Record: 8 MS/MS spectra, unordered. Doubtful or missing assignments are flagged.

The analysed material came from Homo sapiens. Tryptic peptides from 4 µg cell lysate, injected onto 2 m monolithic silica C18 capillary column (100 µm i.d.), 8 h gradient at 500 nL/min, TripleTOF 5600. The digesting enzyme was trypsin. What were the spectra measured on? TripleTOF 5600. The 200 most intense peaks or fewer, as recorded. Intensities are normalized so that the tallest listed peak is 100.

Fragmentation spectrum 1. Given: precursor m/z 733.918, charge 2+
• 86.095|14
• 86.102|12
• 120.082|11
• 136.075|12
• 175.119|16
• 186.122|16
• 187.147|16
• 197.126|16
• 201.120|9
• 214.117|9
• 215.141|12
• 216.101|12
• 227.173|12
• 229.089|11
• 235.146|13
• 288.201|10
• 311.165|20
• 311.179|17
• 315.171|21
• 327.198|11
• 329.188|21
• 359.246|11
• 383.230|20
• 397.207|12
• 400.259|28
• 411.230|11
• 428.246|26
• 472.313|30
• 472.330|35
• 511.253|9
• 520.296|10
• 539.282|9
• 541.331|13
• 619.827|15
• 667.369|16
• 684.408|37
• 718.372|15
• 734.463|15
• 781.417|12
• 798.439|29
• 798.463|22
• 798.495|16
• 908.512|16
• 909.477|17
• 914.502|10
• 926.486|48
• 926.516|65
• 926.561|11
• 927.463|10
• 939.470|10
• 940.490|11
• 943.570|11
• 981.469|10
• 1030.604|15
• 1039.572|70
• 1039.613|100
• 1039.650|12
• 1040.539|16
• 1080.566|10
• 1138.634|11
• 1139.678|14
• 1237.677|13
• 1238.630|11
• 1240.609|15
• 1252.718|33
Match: unassigned

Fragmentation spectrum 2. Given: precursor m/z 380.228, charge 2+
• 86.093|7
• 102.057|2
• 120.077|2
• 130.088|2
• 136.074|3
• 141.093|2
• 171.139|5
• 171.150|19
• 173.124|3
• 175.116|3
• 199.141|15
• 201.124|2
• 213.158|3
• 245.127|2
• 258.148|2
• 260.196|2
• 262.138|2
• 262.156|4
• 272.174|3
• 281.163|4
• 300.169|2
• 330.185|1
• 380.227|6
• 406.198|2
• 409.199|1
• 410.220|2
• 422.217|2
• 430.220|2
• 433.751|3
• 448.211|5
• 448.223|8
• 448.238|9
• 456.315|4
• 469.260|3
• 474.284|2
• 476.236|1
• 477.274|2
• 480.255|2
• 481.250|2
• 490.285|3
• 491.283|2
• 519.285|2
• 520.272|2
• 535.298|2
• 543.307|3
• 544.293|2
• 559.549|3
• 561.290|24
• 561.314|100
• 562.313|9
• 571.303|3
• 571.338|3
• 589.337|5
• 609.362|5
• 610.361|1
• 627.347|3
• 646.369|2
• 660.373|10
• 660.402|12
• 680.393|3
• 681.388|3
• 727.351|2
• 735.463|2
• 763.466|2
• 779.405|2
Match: unidentified

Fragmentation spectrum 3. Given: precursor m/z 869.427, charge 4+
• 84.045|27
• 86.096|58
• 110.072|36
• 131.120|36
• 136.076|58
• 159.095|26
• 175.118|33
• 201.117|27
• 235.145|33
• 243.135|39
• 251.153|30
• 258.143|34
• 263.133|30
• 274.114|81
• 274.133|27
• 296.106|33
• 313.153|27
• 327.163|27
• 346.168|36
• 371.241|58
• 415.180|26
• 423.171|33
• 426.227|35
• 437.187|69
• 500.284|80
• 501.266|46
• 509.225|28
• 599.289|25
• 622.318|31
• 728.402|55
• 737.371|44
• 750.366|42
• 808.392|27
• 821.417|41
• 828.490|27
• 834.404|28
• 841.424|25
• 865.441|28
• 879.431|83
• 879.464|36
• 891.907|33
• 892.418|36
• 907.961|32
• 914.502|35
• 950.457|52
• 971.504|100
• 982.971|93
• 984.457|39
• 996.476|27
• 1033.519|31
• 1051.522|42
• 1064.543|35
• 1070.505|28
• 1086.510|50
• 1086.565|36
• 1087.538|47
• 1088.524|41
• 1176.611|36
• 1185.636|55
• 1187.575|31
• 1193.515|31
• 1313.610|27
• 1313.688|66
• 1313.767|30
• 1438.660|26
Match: unassigned

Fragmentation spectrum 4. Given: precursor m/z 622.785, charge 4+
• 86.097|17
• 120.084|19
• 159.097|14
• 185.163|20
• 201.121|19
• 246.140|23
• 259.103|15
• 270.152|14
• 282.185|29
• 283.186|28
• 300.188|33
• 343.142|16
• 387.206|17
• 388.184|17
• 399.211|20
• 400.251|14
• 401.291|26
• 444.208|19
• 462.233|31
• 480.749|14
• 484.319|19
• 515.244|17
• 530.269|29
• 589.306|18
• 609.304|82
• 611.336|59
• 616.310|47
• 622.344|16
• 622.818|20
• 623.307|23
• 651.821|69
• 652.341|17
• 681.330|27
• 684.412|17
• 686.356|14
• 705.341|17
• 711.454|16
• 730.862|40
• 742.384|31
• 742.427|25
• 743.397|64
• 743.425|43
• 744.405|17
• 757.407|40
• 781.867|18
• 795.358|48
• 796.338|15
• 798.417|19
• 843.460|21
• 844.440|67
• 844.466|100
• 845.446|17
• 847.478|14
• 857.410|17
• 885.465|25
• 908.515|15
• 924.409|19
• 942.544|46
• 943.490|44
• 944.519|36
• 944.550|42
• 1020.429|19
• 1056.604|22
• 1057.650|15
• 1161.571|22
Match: no reliable match

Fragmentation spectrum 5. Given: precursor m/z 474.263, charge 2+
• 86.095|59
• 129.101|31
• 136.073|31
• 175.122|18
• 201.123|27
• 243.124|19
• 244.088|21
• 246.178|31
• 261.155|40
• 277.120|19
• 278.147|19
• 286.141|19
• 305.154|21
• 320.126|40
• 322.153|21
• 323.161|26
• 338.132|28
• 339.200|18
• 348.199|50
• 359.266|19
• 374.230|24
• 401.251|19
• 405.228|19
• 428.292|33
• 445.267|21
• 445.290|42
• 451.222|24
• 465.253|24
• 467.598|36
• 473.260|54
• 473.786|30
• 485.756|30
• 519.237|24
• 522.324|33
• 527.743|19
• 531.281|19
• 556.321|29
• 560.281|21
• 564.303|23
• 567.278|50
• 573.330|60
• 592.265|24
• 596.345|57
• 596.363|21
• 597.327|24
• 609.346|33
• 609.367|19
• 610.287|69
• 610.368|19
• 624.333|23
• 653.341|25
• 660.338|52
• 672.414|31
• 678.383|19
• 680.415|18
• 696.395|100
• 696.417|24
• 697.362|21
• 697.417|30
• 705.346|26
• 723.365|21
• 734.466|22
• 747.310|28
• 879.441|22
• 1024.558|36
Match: unassigned

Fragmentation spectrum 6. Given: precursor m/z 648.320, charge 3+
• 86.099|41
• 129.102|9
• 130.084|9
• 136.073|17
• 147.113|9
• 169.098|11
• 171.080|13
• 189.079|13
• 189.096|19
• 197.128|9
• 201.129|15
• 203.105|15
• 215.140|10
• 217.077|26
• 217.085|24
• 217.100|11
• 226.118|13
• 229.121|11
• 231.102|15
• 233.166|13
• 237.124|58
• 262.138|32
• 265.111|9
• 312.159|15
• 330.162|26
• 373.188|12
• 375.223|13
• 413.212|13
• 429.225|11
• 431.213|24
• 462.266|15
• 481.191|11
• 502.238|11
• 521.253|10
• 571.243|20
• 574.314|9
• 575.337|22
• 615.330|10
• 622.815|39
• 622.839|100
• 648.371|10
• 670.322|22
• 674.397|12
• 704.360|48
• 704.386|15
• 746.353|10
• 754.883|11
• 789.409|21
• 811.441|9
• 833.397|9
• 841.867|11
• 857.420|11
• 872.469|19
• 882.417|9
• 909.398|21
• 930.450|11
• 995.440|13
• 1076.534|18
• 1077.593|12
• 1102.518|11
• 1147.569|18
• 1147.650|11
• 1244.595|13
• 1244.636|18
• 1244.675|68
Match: none found

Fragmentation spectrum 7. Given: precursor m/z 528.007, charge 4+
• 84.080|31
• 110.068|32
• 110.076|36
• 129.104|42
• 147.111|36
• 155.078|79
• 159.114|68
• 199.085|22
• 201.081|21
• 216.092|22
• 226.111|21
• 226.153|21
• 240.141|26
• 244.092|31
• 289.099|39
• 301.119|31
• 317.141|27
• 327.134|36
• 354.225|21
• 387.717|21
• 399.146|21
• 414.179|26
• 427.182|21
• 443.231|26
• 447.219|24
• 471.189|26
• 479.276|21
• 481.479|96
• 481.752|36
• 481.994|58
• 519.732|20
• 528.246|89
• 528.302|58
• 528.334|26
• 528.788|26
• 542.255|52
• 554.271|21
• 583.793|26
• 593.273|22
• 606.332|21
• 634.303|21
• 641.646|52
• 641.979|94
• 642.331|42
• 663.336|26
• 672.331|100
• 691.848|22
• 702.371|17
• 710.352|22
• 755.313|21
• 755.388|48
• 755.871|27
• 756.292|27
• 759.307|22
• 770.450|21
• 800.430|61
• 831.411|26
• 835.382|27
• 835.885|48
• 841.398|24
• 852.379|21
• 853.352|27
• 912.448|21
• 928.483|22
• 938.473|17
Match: SVPGVC[Carbamidomethyl]GASQTHQKPQNGEK [90%]
Bonds covered: 9 of 19
Organism: Homo sapiens
Annotation:
- 147.111: y1
- 447.219: y4
- 672.331: y6
- 800.430: y7
- 928.483: y8
- 583.793: y10(2+)
- 755.388: y14(2+)
- 835.382: y15(2+)
- 641.646: y18(3+)
- 481.479: y18(4+)
- 129.104: y1-18
- 710.352: b14-18(2+)
- 159.114: a2
- 289.099: int C[Carbamidomethyl]GA
- 414.179: int PGVC[Carbamidomethyl]
- 84.080: imm. K-17
- 641.979: y18(3+) M+1
- 835.885: y15(2+) M+1

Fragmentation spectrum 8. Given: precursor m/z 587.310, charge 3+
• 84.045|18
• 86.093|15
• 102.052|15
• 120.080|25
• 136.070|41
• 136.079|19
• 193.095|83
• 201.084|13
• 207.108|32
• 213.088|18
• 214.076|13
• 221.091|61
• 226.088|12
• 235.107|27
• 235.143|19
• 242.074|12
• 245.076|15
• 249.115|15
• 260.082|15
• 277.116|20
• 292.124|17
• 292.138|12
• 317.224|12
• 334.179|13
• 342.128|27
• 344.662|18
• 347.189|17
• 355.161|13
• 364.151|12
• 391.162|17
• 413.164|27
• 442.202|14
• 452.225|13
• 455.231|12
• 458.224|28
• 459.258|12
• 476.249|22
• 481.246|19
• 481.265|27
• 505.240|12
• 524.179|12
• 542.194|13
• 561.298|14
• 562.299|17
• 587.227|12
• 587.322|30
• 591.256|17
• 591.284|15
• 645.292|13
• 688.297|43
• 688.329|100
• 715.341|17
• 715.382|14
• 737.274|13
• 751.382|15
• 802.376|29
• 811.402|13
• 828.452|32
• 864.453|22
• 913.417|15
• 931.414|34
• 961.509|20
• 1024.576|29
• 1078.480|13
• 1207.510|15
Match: unassigned